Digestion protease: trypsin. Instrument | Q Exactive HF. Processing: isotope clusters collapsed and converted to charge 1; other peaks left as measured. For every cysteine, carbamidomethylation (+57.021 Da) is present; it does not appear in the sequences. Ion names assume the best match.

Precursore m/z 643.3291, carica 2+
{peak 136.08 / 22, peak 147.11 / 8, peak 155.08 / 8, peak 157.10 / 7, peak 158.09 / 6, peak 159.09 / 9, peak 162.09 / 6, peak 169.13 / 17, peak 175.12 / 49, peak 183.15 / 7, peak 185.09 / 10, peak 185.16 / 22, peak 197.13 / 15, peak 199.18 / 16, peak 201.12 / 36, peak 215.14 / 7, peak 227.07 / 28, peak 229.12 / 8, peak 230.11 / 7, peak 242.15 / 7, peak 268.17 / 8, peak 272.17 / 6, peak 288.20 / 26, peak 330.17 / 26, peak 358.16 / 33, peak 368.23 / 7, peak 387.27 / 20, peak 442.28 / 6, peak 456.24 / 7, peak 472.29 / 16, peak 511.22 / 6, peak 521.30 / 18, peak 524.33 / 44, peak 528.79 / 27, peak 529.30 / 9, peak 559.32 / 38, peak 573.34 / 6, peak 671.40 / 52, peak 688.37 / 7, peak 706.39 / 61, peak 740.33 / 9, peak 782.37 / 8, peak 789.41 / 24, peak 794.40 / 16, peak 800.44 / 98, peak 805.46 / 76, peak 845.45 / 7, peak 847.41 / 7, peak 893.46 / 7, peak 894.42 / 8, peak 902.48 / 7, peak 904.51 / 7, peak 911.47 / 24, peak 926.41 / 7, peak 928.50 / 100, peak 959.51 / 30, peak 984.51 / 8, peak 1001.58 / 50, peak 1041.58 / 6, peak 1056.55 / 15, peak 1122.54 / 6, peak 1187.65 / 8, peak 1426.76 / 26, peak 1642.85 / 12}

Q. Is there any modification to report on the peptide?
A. Yes (acetylation on the N-terminus).

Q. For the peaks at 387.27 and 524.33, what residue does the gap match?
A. A difference of 137.06 is observed; it matches histidine (H), residue mass 137.06.

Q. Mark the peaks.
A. 175.12 = y1 +R, 288.20 = y2 +I, 387.27 = y3 +V, 524.33 = y4 +H, 671.40 = y5 +F, 800.44 = y6 +E, 928.50 = y7 +Q, 1041.58 = y8 +L, 521.30 = y8(2+), 358.16 = b3 +[Acetyl]-SDL, 158.09 = y1-17, 911.47 = y7-17, 456.24 = y7-17(2+), 227.07 = b2-18, 330.17 = a3, 201.12 = internal DL-28, 229.12 = internal DL, 242.15 = internal LQ

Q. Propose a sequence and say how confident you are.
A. {"[Acetyl]-SDLQEFHVIR": 0.99}

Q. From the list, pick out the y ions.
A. y1, y2, y3, y4, y5, y6, y7 and y8.

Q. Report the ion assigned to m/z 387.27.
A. mz=387.27; ion=y3; description=the last 3 residues (VIR), charge 1+